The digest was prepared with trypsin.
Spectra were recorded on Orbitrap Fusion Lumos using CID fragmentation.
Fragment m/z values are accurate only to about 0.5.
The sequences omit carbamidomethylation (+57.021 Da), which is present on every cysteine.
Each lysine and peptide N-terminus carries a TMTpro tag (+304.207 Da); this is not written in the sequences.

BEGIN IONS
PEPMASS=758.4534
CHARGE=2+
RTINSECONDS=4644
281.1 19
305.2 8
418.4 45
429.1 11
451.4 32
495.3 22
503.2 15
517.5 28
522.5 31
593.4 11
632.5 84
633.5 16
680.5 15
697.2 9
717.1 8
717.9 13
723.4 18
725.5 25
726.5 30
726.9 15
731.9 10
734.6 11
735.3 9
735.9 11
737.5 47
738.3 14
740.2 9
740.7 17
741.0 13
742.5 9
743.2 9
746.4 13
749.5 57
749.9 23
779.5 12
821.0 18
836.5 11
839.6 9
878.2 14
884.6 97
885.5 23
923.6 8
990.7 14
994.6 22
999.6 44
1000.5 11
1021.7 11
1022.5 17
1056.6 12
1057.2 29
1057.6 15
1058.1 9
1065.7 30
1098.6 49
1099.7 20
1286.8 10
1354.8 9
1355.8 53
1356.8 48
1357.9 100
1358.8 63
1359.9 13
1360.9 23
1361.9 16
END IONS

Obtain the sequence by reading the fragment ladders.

Charge 2+ and m/z 758.4534 put the neutral mass of the precursor at 1514.892 Da.

y-ion series, C-terminus onward, starting at 19.018 (water plus a proton):
y1 451.4: +432.4 = K(+304.21)
y2 522.5: +71.1 = A
y3 593.4: +70.9 = A
y4 680.5: +87.1 = S
y5 737.5: +57.0 = G
y6 884.6: +147.1 = F
y7 999.6: +115.0 = D
y8 1098.6: +99.0 = V
From the last y ion to the intact peptide (MH+): 417.3 = L/I with the terminal +304.21

b series, read from the N-terminus, starting from a proton (1.007):
b1 418.4: +417.4 = L/I with the terminal +304.21
b2 517.5: +99.1 = V
b3 632.5: +115.0 = D
b4 779.5: +147.0 = F
b5 836.5: +57.0 = G
b6 923.6: +87.1 = S
b7 994.6: +71.0 = A
b8 1065.7: +71.1 = A
Mass difference, last b ion to MH+ minus H2O: 432.2 = K(+304.21)

With a calculated mass of 1514.895 Da, LVDFGSAAK is the matched peptide. Telling L from I takes more than these masses.

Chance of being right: 0.99
Explained peaks:
- 884.6: y6
- 632.5: b3
- 749.5: p-H2O++
- 1098.6: y8
- 737.5: y5
- 418.4: b1
- 999.6: y7
- 451.4: y1
- 522.5: y2
- 1065.7: b8
- 517.5: b2
- 885.5: y6 isotope
- 994.6: b7
- 1099.7: y8 isotope
- 633.5: b3 isotope
- 680.5: y4
- 738.3: y5 isotope
- 779.5: b4
- 593.4: y3
- 1000.5: y7 isotope
- 836.5: b5
- 923.6: b6